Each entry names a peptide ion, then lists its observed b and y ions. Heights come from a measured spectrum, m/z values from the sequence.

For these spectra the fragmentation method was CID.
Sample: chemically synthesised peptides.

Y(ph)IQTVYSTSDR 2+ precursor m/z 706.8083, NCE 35
290.146 1.0% "y2+"
357.121 5.0% "b2+"
377.178 5.0% "y3+"
478.226 4.0% "y4+"
485.180 5.0% "b3+"
528.751 5.0% "y9++"
565.258 18.0% "y5+"
586.227 6.0% "b4+"
685.296 35.0% "b5+"
728.321 100.0% "y6+"
827.389 6.0% "y7+"
848.359 11.0% "b6+"
928.437 12.0% "y8+"
935.391 1.0% "b7+"
1036.439 2.0% "b8+"
1056.496 5.0% "y9+"

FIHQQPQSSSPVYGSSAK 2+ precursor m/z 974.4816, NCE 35
398.219 10.0% "b3+"
449.235 4.0% "y5+"
526.277 9.0% "b4+"
527.259 1.0% "b9++"
535.262 3.0% "y11++"
612.299 9.0% "y6+"
619.302 2.0% "b11++"
647.817 2.0% "y13++"
654.336 30.0% "b5+"
775.876 2.0% "y15++"
808.420 14.0% "y8+"
844.405 55.0% "y16++"
879.447 4.0% "b7+"
895.452 8.0% "y9+"
901.429 2.0% "b17++"
966.479 3.0% "b8+"
982.484 4.0% "y10+"
1053.511 3.0% "b9+"
1069.516 8.0% "y11+"
1140.543 6.0% "b10+"
1197.575 2.0% "y12+"
1294.627 100.0% "y13+"
1336.664 8.0% "b12+"
1422.686 13.0% "y14+"
1499.728 7.0% "b13+"
1550.745 8.0% "y15+"
1556.749 1.0% "b14+"
1643.781 1.0% "b15+"

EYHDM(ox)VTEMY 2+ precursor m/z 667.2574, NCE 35
293.113 5.0% "b2+"
313.122 16.0% "y2+"
396.155 2.0% "b6++"
430.172 2.0% "b3+"
442.164 5.0% "y3+"
446.679 3.0% "b7++"
511.200 20.0% "b8++"
521.204 7.0% "y8++"
543.212 8.0% "y4+"
545.199 10.0% "b4+"
576.720 100.0% "b9++"
602.736 8.0% "y9++"
642.280 5.0% "y5+"
692.234 3.0% "b5+"
789.316 3.0% "y6+"
791.303 13.0% "b6+"
892.351 7.0% "b7+"
904.343 1.0% "y7+"
1021.393 27.0% "b8+"
1041.402 1.0% "y8+"
1152.434 25.0% "b9+"

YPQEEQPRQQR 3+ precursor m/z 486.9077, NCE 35
261.123 7.5% "b2+"
342.699 15.0% "y5++"
406.728 12.5% "y6++"
471.249 20.0% "y7++"
535.771 32.5% "y8++"
599.800 100.0% "y9++"
648.326 37.5% "y10++"

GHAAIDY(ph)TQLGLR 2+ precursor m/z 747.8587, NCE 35
266.125 33.0% "b3+"
288.203 4.0% "y2+"
337.162 32.0% "b4+"
344.211 2.0% "y6++"
345.224 23.0% "y3+"
404.655 2.0% "b7++"
450.246 36.0% "b5+"
455.179 1.0% "b8++"
458.309 17.0% "y4+"
519.208 2.0% "b9++"
523.239 2.0% "y8++"
565.273 24.0% "b6+"
575.750 2.0% "b10++"
579.781 4.0% "y9++"
586.367 11.0% "y5+"
604.261 2.0% "b11++"
615.300 5.0% "y10++"
650.818 9.0% "y11++"
660.803 2.0% "b12++"
687.415 19.0% "y6+"
719.348 31.0% "y12++"
808.303 11.0% "b7+"
909.350 7.0% "b8+"
930.444 45.0% "y7+"
1037.409 8.0% "b9+"
1045.471 100.0% "y8+"
1150.493 20.0% "b10+"
1158.555 67.0% "y9+"
1207.514 3.0% "b11+"
1229.593 61.0% "y10+"
1300.630 62.0% "y11+"
1320.598 10.0% "b12+"

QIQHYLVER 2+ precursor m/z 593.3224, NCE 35
175.119 15.0% "y1+"
242.150 8.0% "b2+"
258.661 1.0% "y4++"
304.162 24.0% "y2+"
335.669 2.0% "b5++"
370.208 9.0% "b3+"
403.230 32.0% "y3+"
408.722 36.0% "y6++"
472.751 23.0% "y7++"
506.267 9.0% "b8++"
507.267 11.0% "b4+"
516.314 60.0% "y4+"
529.293 30.0% "y8++"
670.331 13.0% "b5+"
679.377 77.0% "y5+"
783.415 12.0% "b6+"
816.436 96.0% "y6+"
882.483 15.0% "b7+"
944.495 100.0% "y7+"
1011.526 15.0% "b8+"
1057.579 4.0% "y8+"

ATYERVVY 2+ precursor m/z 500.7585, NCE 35
173.092 6.0% "b2+"
182.081 39.0% "y1+"
281.150 13.0% "y2+"
360.687 8.0% "b6++"
410.222 38.0% "b7++"
414.716 27.0% "y6++"
465.198 6.0% "b4+"
536.319 5.0% "y4+"
621.299 4.0% "b5+"
665.362 8.0% "y5+"
720.367 27.0% "b6+"
819.436 100.0% "b7+"
828.425 26.0% "y6+"

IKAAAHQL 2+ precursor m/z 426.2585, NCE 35
228.152 3.0% "b5++"
242.186 28.0% "b2+"
260.160 3.0% "y2+"
305.669 2.0% "y6++"
313.223 4.0% "b3+"
360.711 24.0% "b7++"
369.716 38.0% "y7++"
384.261 3.0% "b4+"
397.219 6.0% "y3+"
455.298 2.0% "b5+"
468.257 6.0% "y4+"
539.294 12.0% "y5+"
592.357 12.0% "b6+"
610.331 100.0% "y6+"
738.426 2.0% "y7+"

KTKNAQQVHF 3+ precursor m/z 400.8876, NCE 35
166.086 32.2% "y1+"
201.610 3.6% "y3++"
236.648 3.6% "b4++"
303.145 10.7% "y2+"
336.195 14.3% "b6++"
365.188 3.6% "y6++"
486.257 17.9% "y8++"
518.288 50.0% "b9++"
530.272 14.3% "y4+"
536.780 100.0% "y9++"
843.411 3.6% "y7+"

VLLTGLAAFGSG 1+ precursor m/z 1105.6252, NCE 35
438.198 1.0% "y5+"
484.313 1.0% "b5+"
509.235 3.0% "y6+"
597.397 4.0% "b6+"
622.320 5.0% "y7+"
668.434 17.0% "b7+"
679.341 6.0% "y8+"
739.471 46.0% "b8+"
780.389 11.0% "y9+"
886.540 100.0% "b9+"
893.473 12.0% "y10+"
943.561 43.0% "b10+"
1030.593 56.0% "b11+"

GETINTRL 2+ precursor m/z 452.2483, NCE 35
187.071 35.7% "b2+"
288.119 35.7% "b3+"
359.216 57.1% "y6++"
386.701 28.6% "b7++"
389.251 21.4% "y3+"
401.203 28.6% "b4+"
503.294 100.0% "y4+"
616.378 35.7% "y5+"
717.425 71.4% "y6+"
772.395 42.8% "b7+"

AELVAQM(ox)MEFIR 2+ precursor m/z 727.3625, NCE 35
288.203 11.0% "y2+"
314.171 29.0% "b3+"
413.239 26.0% "b4+"
421.699 3.0% "y6++"
435.271 48.0% "y3+"
484.277 17.0% "b5+"
485.728 12.0% "y7++"
521.246 13.0% "y8++"
564.314 26.0% "y4+"
570.781 20.0% "y9++"
612.335 24.0% "b6+"
627.323 80.0% "y10++"
691.844 13.0% "y11++"
695.354 55.0% "y5+"
759.371 16.0% "b7+"
842.390 34.0% "y6+"
890.411 16.0% "b8+"
970.448 53.0% "y7+"
1019.454 30.0% "b9+"
1041.486 100.0% "y8+"
1140.554 23.0% "y9+"
1166.522 13.0% "b10+"
1253.638 3.0% "y10+"
1279.606 38.0% "b11+"